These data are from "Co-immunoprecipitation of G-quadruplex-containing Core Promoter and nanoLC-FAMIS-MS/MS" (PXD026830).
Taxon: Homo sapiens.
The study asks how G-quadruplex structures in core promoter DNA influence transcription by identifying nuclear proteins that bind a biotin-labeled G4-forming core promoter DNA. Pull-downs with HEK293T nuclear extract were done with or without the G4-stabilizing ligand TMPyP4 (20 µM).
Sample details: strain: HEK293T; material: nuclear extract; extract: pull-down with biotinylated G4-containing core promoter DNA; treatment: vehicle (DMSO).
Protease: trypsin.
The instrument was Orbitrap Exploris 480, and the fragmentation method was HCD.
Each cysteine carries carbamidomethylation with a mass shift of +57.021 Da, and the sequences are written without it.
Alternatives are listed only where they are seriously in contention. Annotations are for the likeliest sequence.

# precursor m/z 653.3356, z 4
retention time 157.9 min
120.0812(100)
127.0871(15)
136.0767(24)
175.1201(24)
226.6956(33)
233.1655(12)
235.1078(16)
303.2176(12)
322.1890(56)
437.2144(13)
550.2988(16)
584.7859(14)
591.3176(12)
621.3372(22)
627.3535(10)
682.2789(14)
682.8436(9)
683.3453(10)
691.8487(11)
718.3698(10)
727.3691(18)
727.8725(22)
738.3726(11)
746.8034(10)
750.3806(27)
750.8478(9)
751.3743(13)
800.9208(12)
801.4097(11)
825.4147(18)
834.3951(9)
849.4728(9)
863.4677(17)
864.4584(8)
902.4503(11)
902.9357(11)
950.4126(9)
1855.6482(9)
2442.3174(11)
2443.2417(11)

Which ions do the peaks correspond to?
120.0812 = imm(F) | 175.1201 = y1 | 322.1890 = y2 | 437.2144 = y3 | 550.2988 = y4 | 584.7859 = b10(2+) | 621.3372 = y5 | 682.8436 = b12-H2O(2+) | 683.3453 = b12-NH3(2+) | 691.8487 = b12(2+) | 718.3698 = b13-H2O(2+) | 727.3691 = b13(2+) | 727.8725 = b13(2+) M+1 | 750.3806 = y6 | 825.4147 = b7 | 863.4677 = y7

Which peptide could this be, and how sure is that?
KEELTSHQSQLTAFFLEALDFR - 0.99

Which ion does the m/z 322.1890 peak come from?
The peak at m/z 322.1890 is assigned to y2, which represents the last 2 residues (FR), charge 1+.

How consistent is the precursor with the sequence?
+0.3 ppm, based on a calculated m/z of 653.3354.

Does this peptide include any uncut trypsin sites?
1 missed: after K1.